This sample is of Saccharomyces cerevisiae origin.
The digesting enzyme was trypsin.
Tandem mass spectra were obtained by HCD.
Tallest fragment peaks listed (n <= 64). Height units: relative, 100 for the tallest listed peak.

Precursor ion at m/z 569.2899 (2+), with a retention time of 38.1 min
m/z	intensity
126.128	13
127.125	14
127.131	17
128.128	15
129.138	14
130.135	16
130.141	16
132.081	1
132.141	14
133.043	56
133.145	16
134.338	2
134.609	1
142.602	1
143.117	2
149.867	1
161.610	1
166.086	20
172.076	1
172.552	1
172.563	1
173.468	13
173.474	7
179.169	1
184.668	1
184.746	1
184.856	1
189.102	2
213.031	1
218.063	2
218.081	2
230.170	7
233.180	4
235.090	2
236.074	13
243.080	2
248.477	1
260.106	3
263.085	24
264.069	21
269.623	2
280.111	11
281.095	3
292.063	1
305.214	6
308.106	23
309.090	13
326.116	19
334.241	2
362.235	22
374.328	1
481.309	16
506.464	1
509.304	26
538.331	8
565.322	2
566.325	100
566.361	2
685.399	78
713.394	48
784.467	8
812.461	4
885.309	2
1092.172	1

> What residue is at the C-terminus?
Phenylalanine [F].

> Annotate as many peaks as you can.
566.325 -> b(3); 685.399 -> a(4); 133.043 -> imm C(cam); 713.394 -> b(4); 509.304 -> b(2); 308.106 -> y(2)-H2O; 362.235 -> b(1); 166.086 -> y(1); 326.116 -> y(2); 481.309 -> a(2); 784.467 -> a(5); 538.331 -> a(3); 305.214 -> cleaved tag; 812.461 -> b(5); 334.241 -> a(1)

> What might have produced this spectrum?
(itraq8)-GFGFVC(cam)F (confidence 0.99)

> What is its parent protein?
Polyadenylate-binding protein, cytoplasmic and nuclear (PAB1, P04147), residues 363 to 369.

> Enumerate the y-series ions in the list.
y1 and y2.